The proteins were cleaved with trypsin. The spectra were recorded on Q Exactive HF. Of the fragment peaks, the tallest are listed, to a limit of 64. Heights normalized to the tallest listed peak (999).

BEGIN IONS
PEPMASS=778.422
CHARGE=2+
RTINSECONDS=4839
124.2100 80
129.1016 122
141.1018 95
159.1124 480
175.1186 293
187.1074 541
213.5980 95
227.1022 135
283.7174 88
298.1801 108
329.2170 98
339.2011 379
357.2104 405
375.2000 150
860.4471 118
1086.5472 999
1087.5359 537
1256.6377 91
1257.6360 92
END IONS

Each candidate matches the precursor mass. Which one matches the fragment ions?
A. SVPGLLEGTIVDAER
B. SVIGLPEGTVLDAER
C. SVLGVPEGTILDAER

B - SVIGLPEGTVLDAER. Matched b and y ions by option: 4 for A, 7 for B and 5 for C.

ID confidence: firm, 99%
Peak assignments: {"a2+": 159.1124, "y1+": 175.1186, "b2+": 187.1074, "internal-PE": 227.1022, "a4+": 329.2170, "b4-H2O+": 339.2011, "b4+": 357.2104, "y3+": 375.2000, "y8+": 860.4471, "y10+": 1086.5472, "y12+": 1256.6377, "y12+ isotope": 1257.6360}